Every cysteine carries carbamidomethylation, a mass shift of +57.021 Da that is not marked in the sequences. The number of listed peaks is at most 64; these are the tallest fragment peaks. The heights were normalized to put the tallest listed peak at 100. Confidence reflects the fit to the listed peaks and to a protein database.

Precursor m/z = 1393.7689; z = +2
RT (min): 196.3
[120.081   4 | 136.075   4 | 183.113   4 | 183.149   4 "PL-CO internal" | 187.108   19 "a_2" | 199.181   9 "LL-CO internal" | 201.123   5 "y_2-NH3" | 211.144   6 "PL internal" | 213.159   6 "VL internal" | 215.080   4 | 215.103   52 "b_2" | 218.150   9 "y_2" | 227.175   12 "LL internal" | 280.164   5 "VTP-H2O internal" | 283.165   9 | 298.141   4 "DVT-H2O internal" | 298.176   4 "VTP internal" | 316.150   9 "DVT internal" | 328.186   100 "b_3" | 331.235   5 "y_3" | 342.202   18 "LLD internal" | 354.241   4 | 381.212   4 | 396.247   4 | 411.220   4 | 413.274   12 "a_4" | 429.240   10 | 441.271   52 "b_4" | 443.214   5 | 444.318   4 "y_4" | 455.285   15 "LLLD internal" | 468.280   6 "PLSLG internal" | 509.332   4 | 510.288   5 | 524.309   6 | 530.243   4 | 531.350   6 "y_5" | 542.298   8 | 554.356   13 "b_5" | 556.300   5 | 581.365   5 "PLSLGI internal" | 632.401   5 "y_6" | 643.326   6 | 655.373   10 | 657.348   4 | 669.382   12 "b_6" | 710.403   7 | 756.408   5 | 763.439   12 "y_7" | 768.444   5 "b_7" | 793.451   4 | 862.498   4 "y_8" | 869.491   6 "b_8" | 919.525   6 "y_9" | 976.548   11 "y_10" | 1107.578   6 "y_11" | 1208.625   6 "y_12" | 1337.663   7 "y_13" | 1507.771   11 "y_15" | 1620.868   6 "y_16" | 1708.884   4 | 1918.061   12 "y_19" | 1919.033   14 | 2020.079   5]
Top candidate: DVLLLDVTPLSLGIETMGGVMTSLIAK - confident, 99%
Chemical formula: C124H216N28O39S2 | Calculated mass: 2785.5221 Da | Precursor mass error: +0.4 ppm | Share of listed intensity explained: 77% | Backbone bonds with an ion: 21 of 26 | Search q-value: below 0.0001 | Observed mass: 2785.523 Da | Order not shown by the fragments: D1-V2, P9-S11, G13-I14, A26-K27

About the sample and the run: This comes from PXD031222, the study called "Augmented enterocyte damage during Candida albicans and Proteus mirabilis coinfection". The study covers Candida albicans and Proteus mirabilis HI4320. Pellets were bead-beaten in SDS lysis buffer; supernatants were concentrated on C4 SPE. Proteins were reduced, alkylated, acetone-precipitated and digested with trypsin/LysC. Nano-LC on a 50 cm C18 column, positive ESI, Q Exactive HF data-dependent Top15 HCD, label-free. Sample details: strain: HI4320; medium: KBM cell culture medium; treatment: none (unconditioned medium); time: 5 h. Cleavage enzyme: trypsin. The spectra were recorded on Q Exactive HF.